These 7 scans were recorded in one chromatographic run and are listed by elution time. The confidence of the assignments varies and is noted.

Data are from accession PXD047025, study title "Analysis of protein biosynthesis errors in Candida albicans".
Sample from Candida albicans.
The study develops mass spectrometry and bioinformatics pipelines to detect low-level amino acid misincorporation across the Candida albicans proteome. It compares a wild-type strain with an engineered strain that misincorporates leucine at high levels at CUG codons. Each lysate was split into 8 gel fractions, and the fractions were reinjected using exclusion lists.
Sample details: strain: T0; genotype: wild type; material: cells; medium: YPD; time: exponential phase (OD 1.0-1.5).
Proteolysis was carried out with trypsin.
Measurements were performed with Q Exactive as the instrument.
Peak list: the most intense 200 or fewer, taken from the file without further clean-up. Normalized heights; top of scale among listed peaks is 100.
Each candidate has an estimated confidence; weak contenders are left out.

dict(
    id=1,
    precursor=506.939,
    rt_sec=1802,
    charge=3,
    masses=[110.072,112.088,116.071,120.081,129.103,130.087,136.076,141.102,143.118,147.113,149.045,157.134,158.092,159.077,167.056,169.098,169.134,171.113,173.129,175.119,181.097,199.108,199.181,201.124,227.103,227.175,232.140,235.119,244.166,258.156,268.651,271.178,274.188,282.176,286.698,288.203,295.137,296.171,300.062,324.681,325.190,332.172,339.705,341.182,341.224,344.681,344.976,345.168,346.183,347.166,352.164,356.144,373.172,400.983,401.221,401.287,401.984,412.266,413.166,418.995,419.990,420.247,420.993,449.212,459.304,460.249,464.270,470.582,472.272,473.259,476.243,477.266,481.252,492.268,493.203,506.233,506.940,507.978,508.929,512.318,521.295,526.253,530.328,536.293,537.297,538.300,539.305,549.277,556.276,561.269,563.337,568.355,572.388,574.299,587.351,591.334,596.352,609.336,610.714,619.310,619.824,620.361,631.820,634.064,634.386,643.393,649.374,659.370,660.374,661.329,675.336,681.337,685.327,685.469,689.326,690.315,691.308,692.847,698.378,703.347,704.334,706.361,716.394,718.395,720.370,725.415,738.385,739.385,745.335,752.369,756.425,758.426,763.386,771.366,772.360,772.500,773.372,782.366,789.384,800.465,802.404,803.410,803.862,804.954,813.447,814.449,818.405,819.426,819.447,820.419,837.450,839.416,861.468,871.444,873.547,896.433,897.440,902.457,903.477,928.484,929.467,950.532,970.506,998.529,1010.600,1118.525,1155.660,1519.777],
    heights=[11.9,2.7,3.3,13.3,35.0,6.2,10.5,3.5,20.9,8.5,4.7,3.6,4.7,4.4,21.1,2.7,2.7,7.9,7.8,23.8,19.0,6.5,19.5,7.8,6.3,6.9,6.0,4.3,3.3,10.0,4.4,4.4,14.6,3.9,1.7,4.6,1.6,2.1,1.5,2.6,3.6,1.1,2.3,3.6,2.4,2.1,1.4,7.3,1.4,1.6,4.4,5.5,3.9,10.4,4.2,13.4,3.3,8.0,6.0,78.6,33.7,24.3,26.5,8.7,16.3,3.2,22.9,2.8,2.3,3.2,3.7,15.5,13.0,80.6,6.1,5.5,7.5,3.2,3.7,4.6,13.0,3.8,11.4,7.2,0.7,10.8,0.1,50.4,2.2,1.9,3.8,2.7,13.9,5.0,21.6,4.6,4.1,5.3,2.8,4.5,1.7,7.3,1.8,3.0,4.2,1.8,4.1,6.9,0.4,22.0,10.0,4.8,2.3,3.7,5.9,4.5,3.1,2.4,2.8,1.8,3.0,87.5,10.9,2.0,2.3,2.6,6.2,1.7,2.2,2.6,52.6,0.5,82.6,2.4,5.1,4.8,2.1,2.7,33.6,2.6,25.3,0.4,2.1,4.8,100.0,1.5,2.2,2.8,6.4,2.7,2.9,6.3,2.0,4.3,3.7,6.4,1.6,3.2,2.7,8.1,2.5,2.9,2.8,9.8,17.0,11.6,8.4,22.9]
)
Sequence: TRPHVDPE[Carbamidomethyl]EIIR
Posterior probability: 35%
Runners-up: TRPHVD[Carbamidomethyl]PEEIIR, probability 20%; TRPHVDPEE[Carbamidomethyl]IIR, probability 15%
The doubt is over which residue is modified.
Matched peaks under the best match: y6 = 813.447, b6 = 706.361, b4 = 492.268, y1 = 175.119, a4 = 464.270, y3 = 401.287, immonium H = 110.072, b9 = 1118.525, y4 = 530.328, y5 = 716.394, b2 = 258.156, int. PHVD = 449.212, precursor(3+) = 506.940, b6-NH3(2+) = 345.168, int. PE[Carbamidomethyl]E = 413.166, y1-NH3 = 158.092, b5 = 591.334, y2 = 288.203, y4-H2O = 512.318, int. HVD = 352.164, y2-NH3 = 271.178, int. PE[Carbamidomethyl]EI = 526.253, a5 = 563.337, y11(3+) = 473.259, y5-H2O = 698.378, immonium R-NH3 = 112.088, b5(2+) = 296.171, b6-H2O(2+) = 344.681, y6 13C = 814.449

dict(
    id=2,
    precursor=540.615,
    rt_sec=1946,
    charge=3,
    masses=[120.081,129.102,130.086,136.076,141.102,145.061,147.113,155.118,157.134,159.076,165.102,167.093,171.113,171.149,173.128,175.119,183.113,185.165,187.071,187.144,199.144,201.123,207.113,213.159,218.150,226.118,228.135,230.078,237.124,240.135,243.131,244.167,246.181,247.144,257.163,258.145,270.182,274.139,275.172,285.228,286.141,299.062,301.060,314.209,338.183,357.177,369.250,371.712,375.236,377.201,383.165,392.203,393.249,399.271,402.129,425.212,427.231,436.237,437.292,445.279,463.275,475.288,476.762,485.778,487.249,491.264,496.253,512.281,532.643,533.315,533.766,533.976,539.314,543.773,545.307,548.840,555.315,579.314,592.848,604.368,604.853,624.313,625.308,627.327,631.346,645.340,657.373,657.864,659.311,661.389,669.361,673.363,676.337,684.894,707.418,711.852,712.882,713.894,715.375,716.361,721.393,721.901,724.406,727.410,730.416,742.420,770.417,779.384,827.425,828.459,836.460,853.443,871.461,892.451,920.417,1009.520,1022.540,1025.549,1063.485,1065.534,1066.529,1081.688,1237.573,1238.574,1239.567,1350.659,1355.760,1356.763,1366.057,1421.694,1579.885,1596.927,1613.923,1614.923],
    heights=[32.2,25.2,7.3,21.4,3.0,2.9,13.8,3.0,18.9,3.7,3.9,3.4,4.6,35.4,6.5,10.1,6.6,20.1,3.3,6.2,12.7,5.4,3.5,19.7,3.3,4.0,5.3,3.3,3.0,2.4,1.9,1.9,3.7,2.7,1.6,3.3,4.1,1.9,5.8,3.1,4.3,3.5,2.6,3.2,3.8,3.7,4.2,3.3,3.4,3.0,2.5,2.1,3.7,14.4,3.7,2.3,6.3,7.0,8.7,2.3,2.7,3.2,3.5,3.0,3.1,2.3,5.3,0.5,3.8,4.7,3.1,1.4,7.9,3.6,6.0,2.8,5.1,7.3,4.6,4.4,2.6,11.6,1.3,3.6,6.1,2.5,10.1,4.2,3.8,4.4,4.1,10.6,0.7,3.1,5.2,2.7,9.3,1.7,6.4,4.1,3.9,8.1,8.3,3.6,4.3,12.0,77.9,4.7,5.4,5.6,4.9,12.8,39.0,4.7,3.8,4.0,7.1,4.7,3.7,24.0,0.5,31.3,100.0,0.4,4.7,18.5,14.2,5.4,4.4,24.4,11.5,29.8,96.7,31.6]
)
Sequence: VVAID[Carbamidomethyl]GGDEKGEFVK
Posterior probability: 70%
Runners-up: VVAIDGGD[Carbamidomethyl]EKGEFVK, probability 5%
The doubt is over which residue is modified.
Matched peaks under the best match: y11 = 1237.573, a2 = 171.149, immonium F = 120.081, y1-H2O = 129.102, y13 = 1421.694, y10 = 1065.534, y12 = 1350.659, y1 = 147.113, b2 = 199.144, y1-NH3 = 130.086, y5 = 579.314, y6 = 707.418, b5 = 555.315, y7 = 836.460, b3 = 270.182, b7 = 669.361, y3 = 393.249, int. D[Carbamidomethyl]GGD = 402.129, int. AID[Carbamidomethyl] = 357.177, y2 = 246.181, int. GGD = 230.078, y10 13C = 1066.529, y11 13C = 1238.574

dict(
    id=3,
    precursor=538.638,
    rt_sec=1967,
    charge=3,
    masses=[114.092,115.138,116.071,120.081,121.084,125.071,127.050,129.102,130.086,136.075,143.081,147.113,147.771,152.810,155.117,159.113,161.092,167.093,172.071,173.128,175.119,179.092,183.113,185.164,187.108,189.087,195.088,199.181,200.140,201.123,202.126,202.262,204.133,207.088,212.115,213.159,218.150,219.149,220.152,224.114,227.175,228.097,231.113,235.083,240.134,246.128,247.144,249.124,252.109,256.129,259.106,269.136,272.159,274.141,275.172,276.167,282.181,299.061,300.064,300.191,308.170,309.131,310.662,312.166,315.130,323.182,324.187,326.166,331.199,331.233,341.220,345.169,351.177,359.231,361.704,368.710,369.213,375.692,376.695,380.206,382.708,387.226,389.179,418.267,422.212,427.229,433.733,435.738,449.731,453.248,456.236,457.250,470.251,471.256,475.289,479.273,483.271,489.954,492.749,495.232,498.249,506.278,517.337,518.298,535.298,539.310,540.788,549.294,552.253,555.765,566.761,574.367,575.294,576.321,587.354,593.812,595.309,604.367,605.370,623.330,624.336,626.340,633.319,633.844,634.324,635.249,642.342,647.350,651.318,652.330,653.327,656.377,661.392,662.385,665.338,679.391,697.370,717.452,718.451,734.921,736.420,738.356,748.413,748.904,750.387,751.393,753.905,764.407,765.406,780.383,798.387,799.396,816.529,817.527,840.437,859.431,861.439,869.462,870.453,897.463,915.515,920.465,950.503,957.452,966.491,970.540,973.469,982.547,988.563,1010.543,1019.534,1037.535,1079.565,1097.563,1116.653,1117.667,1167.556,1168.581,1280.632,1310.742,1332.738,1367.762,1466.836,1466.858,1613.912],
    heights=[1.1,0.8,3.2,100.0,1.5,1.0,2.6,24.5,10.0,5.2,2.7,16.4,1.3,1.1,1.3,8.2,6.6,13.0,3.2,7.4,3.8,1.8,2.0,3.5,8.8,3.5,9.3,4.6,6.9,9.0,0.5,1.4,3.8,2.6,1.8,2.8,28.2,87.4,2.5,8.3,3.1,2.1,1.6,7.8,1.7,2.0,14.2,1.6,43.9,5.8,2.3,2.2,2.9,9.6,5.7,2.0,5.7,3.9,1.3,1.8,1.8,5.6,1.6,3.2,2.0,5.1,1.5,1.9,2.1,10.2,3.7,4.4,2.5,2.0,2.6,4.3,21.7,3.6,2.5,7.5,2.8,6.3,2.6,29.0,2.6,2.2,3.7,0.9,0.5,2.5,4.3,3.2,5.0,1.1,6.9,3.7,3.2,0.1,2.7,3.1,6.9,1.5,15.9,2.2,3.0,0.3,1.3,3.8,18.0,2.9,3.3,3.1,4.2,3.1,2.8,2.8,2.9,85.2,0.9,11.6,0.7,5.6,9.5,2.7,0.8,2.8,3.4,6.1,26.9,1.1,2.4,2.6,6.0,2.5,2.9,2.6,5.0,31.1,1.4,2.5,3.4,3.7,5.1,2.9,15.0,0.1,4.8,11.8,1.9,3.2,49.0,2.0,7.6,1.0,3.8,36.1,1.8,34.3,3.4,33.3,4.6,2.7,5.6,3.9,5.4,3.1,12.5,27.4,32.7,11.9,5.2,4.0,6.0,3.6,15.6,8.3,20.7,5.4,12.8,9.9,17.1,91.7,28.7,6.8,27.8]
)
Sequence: FVGH[Carbamidomethyl]KGDVLSVSIAK
Posterior probability: 70%
Matched peaks: immonium F = 120.081, y13 = 1367.762, a2 = 219.149, y6 = 604.367, b7 = 798.387, int. GH[Carbamidomethyl] = 252.109, a8 = 869.462, b8 = 897.463, y10 = 988.563, y7 = 717.452, y4 = 418.267, y14 = 1466.836, y2 = 218.150, precursor = 1613.912, a9 = 982.547, y1-H2O = 129.102, y1 = 147.113, y5 = 517.337, y11 = 1116.653, b2 = 247.144, b9 = 1010.543, y3 = 331.233, y1-NH3 = 130.086, y12 = 1310.742, int. SVS = 274.141, y2-NH3 = 201.123, int. SV = 187.108, int. GH[Carbamidomethyl]-CO = 224.114, int. SV-CO = 159.113, y8 = 816.529, int. GH[Carbamidomethyl]K = 380.206, y2-H2O = 200.140, b4 = 498.249, int. LSVS = 387.226, b10-H2O = 1079.565, int. SVS-H2O = 256.129, int. VLS-H2O = 282.181, b5 = 626.340, int. H[Carbamidomethyl]K = 323.182, a4 = 470.251, b10(2+) = 549.294, int. VGH[Carbamidomethyl]K = 479.273, b10 = 1097.563, int. VL-CO = 185.164, b12(2+) = 642.342, b7-H2O = 780.383, int. H[Carbamidomethyl]KGD = 495.232, int. SIA = 272.159, int. VL = 213.159, int. VGH[Carbamidomethyl] = 351.177, a2 13C = 220.152, b7 13C = 799.396, y7(2+) = 359.231, a3 = 276.167, int. VLS = 300.191, immonium F 13C = 121.084, int. H[Carbamidomethyl]K 13C = 324.187, y7 13C = 718.451, a4 13C = 471.256, y8 13C = 817.527, y6 13C = 605.370, y2-NH3 13C = 202.126

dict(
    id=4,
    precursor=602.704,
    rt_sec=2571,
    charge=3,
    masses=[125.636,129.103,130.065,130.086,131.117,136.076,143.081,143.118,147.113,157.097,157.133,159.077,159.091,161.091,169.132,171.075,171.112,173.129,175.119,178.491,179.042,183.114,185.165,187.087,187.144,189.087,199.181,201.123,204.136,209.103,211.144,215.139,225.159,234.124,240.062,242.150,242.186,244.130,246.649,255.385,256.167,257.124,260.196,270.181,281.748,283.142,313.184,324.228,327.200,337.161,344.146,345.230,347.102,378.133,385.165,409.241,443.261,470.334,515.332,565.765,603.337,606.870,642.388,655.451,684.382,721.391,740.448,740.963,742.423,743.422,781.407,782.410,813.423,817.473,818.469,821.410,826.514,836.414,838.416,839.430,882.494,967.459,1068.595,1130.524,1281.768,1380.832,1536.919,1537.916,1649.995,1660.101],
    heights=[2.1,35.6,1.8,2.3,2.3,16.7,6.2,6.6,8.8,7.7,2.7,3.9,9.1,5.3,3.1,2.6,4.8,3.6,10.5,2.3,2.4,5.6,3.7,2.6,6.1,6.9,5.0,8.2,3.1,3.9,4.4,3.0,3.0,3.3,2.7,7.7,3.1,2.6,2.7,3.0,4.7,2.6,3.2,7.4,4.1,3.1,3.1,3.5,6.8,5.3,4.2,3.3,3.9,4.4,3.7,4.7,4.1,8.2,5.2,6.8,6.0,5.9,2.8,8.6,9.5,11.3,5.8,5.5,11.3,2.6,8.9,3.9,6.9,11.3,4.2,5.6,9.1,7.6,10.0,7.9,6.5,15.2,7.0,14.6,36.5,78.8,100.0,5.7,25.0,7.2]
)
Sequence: GVIGVVAGGGRIDK[Carbamidomethyl]PLLK
Posterior probability: 70%
Runners-up: GVIGVVAGGGRID[Carbamidomethyl]KPLLK, probability 5%
The doubt is over which residue is modified.
Matched peaks under the best match: y15 = 1536.919, y13 = 1380.832, y12 = 1281.768, a2 = 129.103, y16 = 1649.995, y1 = 147.113, y5 = 655.451, y4 = 470.334, b2 = 157.097, b3 = 270.181, b4 = 327.200, int. IG-CO = 143.118, y3(2+) = 187.144, y14(2+) = 740.448, y15 13C = 1537.916, int. IG = 171.112, int. GVV = 256.167, int. PL = 211.144, int. PLL = 324.228, y2 = 260.196, a3 = 242.186, y1-NH3 = 130.086

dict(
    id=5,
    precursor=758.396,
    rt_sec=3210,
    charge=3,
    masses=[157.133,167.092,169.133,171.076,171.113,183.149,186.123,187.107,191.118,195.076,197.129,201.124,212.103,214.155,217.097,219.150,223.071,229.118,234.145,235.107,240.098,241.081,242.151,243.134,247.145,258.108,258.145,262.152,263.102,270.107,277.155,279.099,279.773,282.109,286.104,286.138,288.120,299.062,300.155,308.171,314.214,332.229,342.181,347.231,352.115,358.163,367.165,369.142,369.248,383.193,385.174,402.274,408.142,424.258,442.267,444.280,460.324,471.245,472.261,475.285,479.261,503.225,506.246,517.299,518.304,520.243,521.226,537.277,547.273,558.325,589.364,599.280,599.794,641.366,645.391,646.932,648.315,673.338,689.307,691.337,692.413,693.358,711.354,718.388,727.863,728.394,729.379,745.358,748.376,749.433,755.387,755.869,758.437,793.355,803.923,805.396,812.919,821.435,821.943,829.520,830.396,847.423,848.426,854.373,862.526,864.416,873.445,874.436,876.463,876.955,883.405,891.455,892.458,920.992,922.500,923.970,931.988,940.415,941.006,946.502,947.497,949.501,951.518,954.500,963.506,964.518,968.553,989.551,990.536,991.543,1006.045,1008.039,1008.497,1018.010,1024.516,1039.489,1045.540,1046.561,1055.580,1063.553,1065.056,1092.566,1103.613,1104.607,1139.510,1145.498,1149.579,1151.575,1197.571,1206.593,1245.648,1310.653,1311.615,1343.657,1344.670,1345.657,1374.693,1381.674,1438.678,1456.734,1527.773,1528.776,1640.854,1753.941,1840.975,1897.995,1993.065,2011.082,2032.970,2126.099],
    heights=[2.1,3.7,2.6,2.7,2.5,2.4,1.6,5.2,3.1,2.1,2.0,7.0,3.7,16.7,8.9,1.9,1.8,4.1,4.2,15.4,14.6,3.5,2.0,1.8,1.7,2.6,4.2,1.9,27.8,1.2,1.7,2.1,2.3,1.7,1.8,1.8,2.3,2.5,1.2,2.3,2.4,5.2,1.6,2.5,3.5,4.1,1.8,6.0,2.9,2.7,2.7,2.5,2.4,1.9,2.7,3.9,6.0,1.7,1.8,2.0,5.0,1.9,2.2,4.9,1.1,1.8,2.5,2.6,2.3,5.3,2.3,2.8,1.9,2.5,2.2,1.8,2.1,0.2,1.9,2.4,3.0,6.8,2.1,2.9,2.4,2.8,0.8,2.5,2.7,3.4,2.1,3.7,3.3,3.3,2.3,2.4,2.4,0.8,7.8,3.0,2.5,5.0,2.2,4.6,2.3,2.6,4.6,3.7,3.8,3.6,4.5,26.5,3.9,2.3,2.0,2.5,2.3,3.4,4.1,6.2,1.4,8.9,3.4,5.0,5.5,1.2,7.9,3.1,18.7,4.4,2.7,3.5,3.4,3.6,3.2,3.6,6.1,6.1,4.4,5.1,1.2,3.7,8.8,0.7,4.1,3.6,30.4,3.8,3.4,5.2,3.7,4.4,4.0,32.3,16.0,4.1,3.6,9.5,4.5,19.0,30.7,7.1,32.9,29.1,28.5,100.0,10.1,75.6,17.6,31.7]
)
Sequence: FDLGSLLALH[Carbamidomethyl]GEGSTEEKGKK
Posterior probability: 25%
Runners-up: FDLGSLLALHGE[Carbamidomethyl]GSTEEKGKK, probability 15%; FDLGSLLALHGEGSTEE[Carbamidomethyl]KGKK, probability 15%; FDLGSLLALHGEGSTE[Carbamidomethyl]EKGKK, probability 15%
The doubt is over which residue is modified.
Matched peaks under the best match: y18 = 1897.995, y19 = 2011.082, y15 = 1640.854, y12 = 1343.657, y20 = 2126.099, y14 = 1527.773, y11 = 1149.579, y16 = 1753.941, y17 = 1840.975, b2 = 263.102, y13 = 1456.734, y12 13C = 1344.670, a2 = 235.107, y19-H2O = 1993.065, y18(2+) = 949.501, y14 13C = 1528.776, int. SL = 201.124, y4 = 460.324, y9 = 963.506, y3 = 332.229, y20(2+) = 1063.553, int. EK = 258.145, int. DL = 229.118, y14-NH3(2+) = 755.869, y10 = 1092.566, b7-H2O = 728.394, y19(2+) = 1006.045, int. LG = 171.113, b14(2+) = 727.863, y17(2+) = 920.992, int. LH[Carbamidomethyl] = 308.171, y5 = 589.364, y14-H2O(2+) = 755.387, int. DLG = 286.138, b5 = 520.243, int. KG = 186.123, y9 13C = 964.518

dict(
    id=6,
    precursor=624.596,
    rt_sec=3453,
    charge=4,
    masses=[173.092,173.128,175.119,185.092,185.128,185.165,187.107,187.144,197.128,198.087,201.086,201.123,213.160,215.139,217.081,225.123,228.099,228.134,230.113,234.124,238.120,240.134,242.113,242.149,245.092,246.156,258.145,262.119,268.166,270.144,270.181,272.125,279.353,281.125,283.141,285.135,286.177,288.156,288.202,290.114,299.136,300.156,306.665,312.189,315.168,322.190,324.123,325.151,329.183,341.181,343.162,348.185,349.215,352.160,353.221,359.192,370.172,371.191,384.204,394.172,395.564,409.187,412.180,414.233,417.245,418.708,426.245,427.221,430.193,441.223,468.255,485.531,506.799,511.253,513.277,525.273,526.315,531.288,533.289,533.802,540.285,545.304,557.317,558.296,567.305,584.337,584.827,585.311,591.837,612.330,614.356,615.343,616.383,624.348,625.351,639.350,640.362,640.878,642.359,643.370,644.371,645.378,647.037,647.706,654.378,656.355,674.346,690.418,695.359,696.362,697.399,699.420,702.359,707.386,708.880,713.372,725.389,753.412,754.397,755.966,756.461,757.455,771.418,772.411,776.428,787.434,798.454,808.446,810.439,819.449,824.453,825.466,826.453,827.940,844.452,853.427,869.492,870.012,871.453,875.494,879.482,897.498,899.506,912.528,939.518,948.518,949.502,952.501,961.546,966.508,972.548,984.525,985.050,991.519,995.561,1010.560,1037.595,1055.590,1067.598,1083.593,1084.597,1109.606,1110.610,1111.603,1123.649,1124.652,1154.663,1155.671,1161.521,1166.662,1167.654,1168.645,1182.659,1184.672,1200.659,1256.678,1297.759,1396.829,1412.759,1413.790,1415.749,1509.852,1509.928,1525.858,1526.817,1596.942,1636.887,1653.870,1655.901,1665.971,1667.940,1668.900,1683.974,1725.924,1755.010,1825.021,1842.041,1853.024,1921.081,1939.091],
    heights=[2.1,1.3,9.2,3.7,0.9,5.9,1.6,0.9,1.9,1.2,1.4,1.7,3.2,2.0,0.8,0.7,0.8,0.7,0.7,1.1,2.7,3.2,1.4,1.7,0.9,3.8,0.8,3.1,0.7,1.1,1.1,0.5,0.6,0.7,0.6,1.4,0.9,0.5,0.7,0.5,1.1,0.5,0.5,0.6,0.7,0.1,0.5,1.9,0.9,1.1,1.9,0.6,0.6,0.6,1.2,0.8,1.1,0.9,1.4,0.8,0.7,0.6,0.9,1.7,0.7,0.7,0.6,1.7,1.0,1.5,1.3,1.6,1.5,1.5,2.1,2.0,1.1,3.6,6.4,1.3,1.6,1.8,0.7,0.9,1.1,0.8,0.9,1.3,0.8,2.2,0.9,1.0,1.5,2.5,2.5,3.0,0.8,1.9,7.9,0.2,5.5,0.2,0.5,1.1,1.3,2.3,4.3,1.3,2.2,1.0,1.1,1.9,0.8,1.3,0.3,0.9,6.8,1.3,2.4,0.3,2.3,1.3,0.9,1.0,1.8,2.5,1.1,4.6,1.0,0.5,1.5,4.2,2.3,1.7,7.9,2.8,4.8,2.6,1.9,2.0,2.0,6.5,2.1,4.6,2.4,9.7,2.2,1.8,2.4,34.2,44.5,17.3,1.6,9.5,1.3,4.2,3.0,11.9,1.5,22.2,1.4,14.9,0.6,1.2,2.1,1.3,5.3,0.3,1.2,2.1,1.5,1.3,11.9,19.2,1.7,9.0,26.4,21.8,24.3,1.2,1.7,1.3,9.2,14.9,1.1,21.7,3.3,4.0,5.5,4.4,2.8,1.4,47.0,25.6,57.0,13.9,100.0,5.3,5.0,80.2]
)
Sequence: VLGSATAGIAEIGVFHPVDTISK[Carbamidomethyl]R
Posterior probability: 50%
Runners-up: VLGSATAGIAEIGVFHPVD[Carbamidomethyl]TISKR, probability 20%
The doubt is over which residue is modified.
Matched peaks under the best match: y8 = 972.548, y15 = 1725.924, y12 = 1412.759, b12 = 1083.593, y13 = 1525.858, y9 = 1109.606, y17(2+) = 948.518, y1 = 175.119, y10 = 1256.678, a2 = 185.165, y5-NH3 = 644.371, y14-H2O = 1636.887, int. LGS-H2O = 240.134, b2 = 213.160, b8-H2O = 639.350, y17-H2O(2+) = 939.518, y18(3+) = 656.355, y7 = 875.494, b11-H2O = 952.501, y6 = 776.428, int. AGI = 242.149, y14(2+) = 827.940, int. GVFH = 441.223, int. VFH = 384.204, b12 13C = 1084.597, b16-H2O(2+) = 753.412, b3 = 270.181, int. LGSA = 329.183, int. GIAE = 371.191, int. LGS = 258.145, int. TAG = 230.113, y9 13C = 1110.610, y14-NH3(2+) = 819.449, int. EIG = 300.156, y5-NH3 13C = 645.378

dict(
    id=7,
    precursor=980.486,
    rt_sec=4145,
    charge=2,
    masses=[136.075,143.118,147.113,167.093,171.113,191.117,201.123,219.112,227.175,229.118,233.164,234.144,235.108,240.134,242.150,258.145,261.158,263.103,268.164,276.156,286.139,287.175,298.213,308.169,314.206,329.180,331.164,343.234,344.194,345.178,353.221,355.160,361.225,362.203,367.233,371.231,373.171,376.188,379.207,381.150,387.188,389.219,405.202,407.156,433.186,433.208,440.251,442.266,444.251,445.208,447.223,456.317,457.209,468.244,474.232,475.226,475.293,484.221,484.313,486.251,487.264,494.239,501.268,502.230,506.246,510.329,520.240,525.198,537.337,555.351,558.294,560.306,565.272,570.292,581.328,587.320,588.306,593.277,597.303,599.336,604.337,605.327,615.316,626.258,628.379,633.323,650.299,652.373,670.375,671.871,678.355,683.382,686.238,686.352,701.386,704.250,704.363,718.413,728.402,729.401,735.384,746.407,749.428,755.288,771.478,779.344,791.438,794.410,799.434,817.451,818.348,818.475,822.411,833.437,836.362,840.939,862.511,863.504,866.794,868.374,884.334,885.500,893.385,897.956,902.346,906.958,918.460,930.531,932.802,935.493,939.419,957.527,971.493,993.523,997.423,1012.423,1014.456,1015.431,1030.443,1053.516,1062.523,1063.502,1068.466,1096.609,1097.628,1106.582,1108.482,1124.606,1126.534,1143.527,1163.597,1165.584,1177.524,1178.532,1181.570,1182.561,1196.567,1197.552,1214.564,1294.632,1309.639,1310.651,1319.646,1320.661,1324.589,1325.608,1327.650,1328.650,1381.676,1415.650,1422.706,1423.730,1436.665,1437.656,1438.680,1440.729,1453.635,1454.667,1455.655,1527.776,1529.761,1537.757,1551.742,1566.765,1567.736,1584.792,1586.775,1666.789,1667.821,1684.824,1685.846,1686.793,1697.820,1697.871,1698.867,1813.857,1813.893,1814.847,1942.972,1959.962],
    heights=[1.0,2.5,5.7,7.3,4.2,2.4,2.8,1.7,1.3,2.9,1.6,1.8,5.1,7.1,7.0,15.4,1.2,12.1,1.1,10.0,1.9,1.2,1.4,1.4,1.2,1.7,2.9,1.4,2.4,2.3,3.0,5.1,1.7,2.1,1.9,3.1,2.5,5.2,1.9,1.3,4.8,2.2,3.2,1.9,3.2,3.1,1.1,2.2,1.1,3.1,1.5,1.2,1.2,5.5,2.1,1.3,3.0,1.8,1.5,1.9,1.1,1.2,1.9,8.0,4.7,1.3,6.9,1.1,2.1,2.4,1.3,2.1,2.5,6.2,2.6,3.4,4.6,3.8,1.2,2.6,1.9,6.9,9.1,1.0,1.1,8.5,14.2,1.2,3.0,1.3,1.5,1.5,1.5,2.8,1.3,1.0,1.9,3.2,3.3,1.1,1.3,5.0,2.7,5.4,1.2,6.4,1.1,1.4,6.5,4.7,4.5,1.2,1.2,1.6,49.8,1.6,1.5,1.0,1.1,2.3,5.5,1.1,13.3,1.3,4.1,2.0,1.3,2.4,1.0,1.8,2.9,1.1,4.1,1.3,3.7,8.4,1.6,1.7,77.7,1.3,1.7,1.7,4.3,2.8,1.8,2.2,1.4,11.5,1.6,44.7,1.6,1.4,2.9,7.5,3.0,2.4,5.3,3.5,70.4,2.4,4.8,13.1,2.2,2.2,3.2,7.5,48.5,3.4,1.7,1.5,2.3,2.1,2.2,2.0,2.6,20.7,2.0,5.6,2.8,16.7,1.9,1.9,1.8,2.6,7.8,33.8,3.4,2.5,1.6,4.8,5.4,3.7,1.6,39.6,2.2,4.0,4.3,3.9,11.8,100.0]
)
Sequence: FDLGSLLALH[Carbamidomethyl]GEGSTEEK
Posterior probability: 75%
Matched peaks: precursor = 1959.962, y9 = 1030.443, y11 = 1214.564, y8 = 836.362, y12 = 1327.650, y10 = 1143.527, y16 = 1697.871, y15 = 1584.792, y13 = 1440.729, y14 = 1527.776, y2-H2O = 258.145, y6 = 650.299, b2 = 263.103, b10 = 1124.606, y2 = 276.156, b6-H2O = 615.316, b6 = 633.323, y9-H2O = 1012.423, b5-H2O = 502.230, a6 = 605.327, b5 = 520.240, b8-H2O = 799.434, y7 = 779.344, y1 = 147.113, b3 = 376.188, a2 = 235.108, b7 = 746.407, y12-H2O = 1309.639, y3-H2O = 387.188, b16 = 1684.824, b8 = 817.451, y4 = 506.246, y8-H2O = 818.348, int. LG = 171.113, b17 = 1813.857, b17 13C = 1814.847, y5 = 593.277, y12 13C = 1328.650, b7-H2O = 728.402, a7 = 718.413, y3 = 405.202, int. LGSL = 371.231, b4 = 433.208, int. DL = 229.118, int. SL = 201.123, a10 = 1096.609, y15-H2O = 1566.765, int. LG-CO = 143.118, int. DLGS = 373.171, b9 = 930.531, y16 13C = 1698.867, y17(2+) = 906.958, int. DLG = 286.139, b15-H2O = 1537.757, int. ALH[Carbamidomethyl] = 379.207, int. LLA = 298.213, int. LH[Carbamidomethyl] = 308.169, int. LL = 227.175, int. H[Carbamidomethyl]GE = 381.150, y17-H2O(2+) = 897.956, int. LH[Carbamidomethyl]GE = 494.239, int. SLL = 314.206, b7-H2O 13C = 729.401